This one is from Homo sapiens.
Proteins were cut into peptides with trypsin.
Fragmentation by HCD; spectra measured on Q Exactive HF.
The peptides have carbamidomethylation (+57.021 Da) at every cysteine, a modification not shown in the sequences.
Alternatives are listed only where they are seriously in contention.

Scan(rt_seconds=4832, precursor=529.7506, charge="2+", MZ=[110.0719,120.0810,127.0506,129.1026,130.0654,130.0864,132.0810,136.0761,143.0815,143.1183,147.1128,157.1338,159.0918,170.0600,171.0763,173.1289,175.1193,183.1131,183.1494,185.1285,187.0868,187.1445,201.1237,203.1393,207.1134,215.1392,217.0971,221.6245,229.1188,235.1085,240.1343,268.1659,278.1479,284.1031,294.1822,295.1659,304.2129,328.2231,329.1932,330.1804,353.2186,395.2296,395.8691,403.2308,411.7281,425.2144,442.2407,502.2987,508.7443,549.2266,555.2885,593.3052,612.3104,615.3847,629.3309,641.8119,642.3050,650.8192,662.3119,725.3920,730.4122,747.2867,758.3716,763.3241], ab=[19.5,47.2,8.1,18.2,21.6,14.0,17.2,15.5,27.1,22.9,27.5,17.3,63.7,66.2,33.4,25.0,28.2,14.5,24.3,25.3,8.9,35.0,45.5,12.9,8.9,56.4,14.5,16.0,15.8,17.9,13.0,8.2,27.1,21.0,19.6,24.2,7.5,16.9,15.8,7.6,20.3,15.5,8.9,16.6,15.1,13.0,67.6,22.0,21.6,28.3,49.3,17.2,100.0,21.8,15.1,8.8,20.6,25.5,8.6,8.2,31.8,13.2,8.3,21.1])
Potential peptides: {"WNESFTFK": 0.99}
Molecular formula: C51H67N11O14; Theoretical neutral mass: 1057.4869 Da; Mass error: -0.2 ppm; Intensity explained: 23%; Bond coverage: 5 of 7; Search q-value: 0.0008; Protein: Protein kinase C alpha type (PRKCA, P17252); Protein positions: 223-230; Peptide ends: one end was not made by the enzyme
Assigned peaks: 120.0810 F immonium, 129.1026 y(1)-H2O, 130.0864 y(1)-NH3, 147.1128 y(1), 159.0918 W immonium, 284.1031 b(2)-NH3, 294.1822 y(2), 395.2296 y(3), 612.3104 y(5)-NH3, 629.3309 y(5), 758.3716 y(6)